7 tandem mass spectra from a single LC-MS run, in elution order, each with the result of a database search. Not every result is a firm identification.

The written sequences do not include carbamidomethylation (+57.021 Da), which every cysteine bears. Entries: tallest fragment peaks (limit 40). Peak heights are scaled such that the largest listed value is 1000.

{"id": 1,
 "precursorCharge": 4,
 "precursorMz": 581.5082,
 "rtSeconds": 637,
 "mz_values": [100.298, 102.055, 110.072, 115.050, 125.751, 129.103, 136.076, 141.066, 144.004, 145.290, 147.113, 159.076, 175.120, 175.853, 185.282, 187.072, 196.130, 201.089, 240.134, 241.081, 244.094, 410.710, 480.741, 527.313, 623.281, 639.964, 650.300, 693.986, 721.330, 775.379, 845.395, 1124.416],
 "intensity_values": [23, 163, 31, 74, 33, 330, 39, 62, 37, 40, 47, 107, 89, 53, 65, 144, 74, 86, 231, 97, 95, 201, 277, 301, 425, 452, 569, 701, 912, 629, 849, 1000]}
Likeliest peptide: unknown

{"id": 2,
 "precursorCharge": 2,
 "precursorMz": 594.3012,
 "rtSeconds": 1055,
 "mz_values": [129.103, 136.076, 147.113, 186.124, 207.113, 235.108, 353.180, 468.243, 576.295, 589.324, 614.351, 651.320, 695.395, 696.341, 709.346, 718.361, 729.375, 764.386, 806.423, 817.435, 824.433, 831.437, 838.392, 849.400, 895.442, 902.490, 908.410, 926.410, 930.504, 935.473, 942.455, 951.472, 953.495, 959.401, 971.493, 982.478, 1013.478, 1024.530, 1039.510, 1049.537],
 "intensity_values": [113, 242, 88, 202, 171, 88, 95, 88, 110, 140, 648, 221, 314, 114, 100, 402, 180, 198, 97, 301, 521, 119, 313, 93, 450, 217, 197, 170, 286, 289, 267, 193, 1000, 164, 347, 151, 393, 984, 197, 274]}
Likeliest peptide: unassigned

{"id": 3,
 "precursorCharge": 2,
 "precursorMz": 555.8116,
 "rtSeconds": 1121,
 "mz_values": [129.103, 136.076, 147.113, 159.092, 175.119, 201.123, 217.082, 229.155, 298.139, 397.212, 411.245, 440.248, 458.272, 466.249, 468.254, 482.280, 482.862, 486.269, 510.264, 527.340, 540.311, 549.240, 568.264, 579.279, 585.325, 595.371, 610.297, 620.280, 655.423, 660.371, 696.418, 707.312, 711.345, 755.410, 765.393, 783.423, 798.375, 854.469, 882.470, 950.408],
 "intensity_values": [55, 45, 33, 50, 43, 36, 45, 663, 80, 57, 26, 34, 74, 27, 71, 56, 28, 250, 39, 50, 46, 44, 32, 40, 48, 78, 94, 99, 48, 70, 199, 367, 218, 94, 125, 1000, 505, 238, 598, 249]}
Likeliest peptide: KSAAGAPEAVPL (possible)
Annotated peaks: 229.155: y2 | 298.139: internal APE | 397.212: b5-H2O | 458.272: a6 | 468.254: b6-H2O | 486.269: b6 | 765.393: b9-H2O | 854.469: a10 | 882.470: b10

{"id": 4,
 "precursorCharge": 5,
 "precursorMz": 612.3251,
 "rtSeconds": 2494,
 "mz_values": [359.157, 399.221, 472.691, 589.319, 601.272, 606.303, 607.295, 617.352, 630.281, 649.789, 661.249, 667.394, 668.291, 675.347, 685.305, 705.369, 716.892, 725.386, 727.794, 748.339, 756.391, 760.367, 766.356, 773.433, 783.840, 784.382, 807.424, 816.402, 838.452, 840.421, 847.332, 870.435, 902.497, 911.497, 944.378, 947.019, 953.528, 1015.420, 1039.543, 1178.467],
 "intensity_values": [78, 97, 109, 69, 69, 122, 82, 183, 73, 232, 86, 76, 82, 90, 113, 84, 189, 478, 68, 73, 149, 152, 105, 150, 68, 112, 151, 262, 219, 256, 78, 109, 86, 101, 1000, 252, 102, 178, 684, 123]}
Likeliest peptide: NVLDDGAVVPGGAAFEIALAHHLREETKK (probable)
Intensity explained: 29%
Annotated peaks: 589.319: y9 2+ | 668.291: b7-NH3 | 685.305: b7 | 716.892: y12 2+ | 766.356: b8-H2O | 773.433: y13 2+ | 784.382: b8 | 902.497: y15-H2O 2+ | 911.497: y15 2+ | 947.019: y16 2+ | 1039.543: y19 2+

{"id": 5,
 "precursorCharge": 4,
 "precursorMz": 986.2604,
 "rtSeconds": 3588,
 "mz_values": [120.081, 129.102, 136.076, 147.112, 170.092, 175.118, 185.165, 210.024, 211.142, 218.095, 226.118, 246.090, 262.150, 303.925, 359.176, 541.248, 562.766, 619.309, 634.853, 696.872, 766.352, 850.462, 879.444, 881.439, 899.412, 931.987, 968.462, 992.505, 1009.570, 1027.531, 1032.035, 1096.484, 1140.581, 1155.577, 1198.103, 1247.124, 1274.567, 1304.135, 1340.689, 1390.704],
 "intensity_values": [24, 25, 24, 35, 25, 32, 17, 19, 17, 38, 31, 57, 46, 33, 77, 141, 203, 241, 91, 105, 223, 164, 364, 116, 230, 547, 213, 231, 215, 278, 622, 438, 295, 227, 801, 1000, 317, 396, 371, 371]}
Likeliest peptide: NMIGAFHQPQLVLVDTDSLYSLPDRELASGLSEVVK (probable)
Intensity explained: 38%
Annotated peaks: 120.081: immonium F | 129.102: y1-H2O | 136.076: immonium Y | 147.112: y1 | 218.095: a2 | 246.090: b2 | 359.176: b3 | 562.766: b10 2+ | 619.309: b11 2+ | 850.462: y16 2+ | 899.412: b8 | 931.987: y17 2+ | 1032.035: y19 2+ | 1247.124: y23 2+

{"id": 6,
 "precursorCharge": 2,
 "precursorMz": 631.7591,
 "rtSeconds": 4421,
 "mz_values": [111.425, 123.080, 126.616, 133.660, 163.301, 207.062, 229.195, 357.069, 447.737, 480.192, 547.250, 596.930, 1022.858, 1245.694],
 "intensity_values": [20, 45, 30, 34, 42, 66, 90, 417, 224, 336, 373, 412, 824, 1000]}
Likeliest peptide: GEVGEDEGEGER (possible)
Annotated peaks: 480.192: y9-H2O 2+ | 547.250: y5

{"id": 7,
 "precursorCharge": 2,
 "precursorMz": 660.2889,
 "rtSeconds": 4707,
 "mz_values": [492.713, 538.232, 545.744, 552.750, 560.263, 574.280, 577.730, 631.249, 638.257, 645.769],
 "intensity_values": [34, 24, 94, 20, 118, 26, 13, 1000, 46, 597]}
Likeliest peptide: no reliable match

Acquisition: The biological source of the sample is Polytomella sp. SAG 198.80. The study asks which metabolic pathways let the non-photosynthetic green alga Polytomella sp. assimilate butyrate, a volatile fatty acid found in dark fermentation effluents. Cells were grown on acetate or butyrate at 1 gC/L, sampled in exponential phase and compared by label-free quantitative proteomics, with three biological replicates per carbon source. Recorded for this sample: strain: SAG 198.80; material: cells; medium: HAP medium with acetate (1 gC/L); time: exponential growth phase. The sample was digested using trypsin. Instrument for these spectra: Q Exactive HF.